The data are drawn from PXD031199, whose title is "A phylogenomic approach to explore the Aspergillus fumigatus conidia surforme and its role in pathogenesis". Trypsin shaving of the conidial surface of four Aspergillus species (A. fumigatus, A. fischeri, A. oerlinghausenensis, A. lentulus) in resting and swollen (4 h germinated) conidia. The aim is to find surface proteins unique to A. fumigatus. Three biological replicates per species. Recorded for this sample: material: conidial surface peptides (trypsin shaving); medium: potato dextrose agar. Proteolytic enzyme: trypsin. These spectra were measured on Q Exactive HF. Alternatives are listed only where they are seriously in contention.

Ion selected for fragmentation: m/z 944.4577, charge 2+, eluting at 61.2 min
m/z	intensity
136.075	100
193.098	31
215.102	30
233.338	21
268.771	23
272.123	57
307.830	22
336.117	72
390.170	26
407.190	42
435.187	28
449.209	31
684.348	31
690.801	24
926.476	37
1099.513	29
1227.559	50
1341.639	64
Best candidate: VDGYILEGDELAFYQR, 90%
Mods: none; Molecular formula: C86H126N20O28; Theoretical neutral mass: 1886.9050 Da; Error: -2.2 ppm; Explained intensity: 67%; Cleavages seen: 6 of 15; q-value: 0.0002; Precursor neutral mass: 1886.901 Da
Peak assignments: 684.348 y5, 926.476 y7, 1227.559 y10, 215.102 b2, 272.123 b3, 435.187 b4, 449.209 y3-17, 407.190 a4, 336.117 int(DGY), 136.075 Y immonium